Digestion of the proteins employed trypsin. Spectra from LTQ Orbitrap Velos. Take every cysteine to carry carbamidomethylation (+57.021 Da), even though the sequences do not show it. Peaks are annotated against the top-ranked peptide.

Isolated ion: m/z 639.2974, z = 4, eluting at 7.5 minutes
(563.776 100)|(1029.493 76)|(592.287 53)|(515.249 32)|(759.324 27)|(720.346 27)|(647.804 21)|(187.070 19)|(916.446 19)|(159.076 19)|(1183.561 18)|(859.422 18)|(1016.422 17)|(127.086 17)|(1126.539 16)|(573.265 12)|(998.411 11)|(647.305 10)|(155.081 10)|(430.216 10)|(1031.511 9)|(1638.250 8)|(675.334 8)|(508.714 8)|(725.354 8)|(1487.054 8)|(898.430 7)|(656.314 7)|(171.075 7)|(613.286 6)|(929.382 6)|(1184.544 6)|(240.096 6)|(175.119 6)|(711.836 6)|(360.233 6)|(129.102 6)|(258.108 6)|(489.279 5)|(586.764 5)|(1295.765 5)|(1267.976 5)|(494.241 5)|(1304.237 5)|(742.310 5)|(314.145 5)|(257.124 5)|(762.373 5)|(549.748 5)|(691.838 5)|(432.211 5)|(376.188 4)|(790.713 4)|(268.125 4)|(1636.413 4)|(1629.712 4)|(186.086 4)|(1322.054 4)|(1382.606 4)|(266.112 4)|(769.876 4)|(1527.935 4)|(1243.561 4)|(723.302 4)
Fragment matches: y11²⁺ at 563.776, y10 at 1029.493, y12²⁺ at 592.287, y10²⁺ at 515.249, b8 at 759.324, y15²⁺ at 720.346, y13-NH3²⁺ at 647.804, b2 at 187.070, y9 at 916.446, a2 at 159.076, y12 at 1183.561, y8 at 859.422, b11 at 1016.422, internal GP-CO at 127.086, y11 at 1126.539, b6 at 573.265, b11-H2O at 998.411, y13-H2O²⁺ at 647.305, internal GP at 155.081, y8²⁺ at 430.216, y6 at 675.334, b11²⁺ at 508.714, y19²⁺ at 898.430, y13²⁺ at 656.314, internal P[Oxidation]G at 171.075, b10 at 929.382, y25²⁺ at 1184.544, internal P[Oxidation]GS-H2O at 240.096, y1 at 175.119, y15-NH3²⁺ at 711.836, y3 at 360.233, internal P[Oxidation]GS at 258.108, y4 at 489.279, b13²⁺ at 586.764, internal GAQG at 314.145, internal GAQ at 257.124, y7 at 762.373, y14²⁺ at 691.838, y11³⁺ at 376.188, internal QG at 186.086, y16²⁺ at 769.876, b14 at 1243.561
Hits:
- GESGNKGEP[Oxidation]GSVGAQGPP[Oxidation]GPSGEEGKR: favoured